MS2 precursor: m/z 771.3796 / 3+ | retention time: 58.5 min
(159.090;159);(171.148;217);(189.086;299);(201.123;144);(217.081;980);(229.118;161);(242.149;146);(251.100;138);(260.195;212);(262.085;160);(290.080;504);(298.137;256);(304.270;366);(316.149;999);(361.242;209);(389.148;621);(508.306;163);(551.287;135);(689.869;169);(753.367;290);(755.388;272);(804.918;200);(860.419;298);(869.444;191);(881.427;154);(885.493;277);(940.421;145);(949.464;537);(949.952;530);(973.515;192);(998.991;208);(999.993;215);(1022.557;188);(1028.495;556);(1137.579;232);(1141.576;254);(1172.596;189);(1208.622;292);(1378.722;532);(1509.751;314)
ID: TDVVC[Carbamidomethyl]EVMGLADHYTLFTLK
Match probability: 0.99
Mods: carbamidomethylation on C5; Calculated mass: 2311.1228 Da; Precursor error: -2.5 ppm; Backbone bonds with an ion: 14 of 19; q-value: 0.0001; From protein: Putative kelch repeat protein (TGGT1_286240, A0A125YGP0); Protein positions: 505-524
Identified fragments: 189.086 = a2, 201.123 = EV-28 internal, 217.081 = b2, 229.118 = EV internal, 242.149 = GLA internal, 260.195 = y2, 262.085 = C[Carbamidomethyl]E-28 internal, 290.080 = C[Carbamidomethyl]E internal, 298.137 = b3-18, 316.149 = b3, 361.242 = y3, 389.148 = VC[Carbamidomethyl]E internal, 508.306 = y4, 689.869 = y12(2+), 755.388 = y13(2+), 804.918 = y14(2+), 869.444 = y15(2+), 885.493 = y7, 949.464 = y16(2+), 998.991 = y17(2+), 1022.557 = y8, 1137.579 = y9, 1208.622 = y10, 1378.722 = y12, 1509.751 = y13
Probable co-eluting peptide: QRVPESYLQAIFQC[Carbamidomethyl]FLASR (3+), giving 753.367 = y6, 860.419 = b7, 881.427 = y7, 1028.495 = y8, 1141.576 = y9, 1172.596 = b10

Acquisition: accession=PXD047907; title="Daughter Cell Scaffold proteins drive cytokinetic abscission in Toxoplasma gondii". Origin (species): Toxoplasma gondii GT1. Experimental condition: material: tachyzoites. Peptides were generated by digestion with trypsin. For these measurements the instrument was Q Exactive.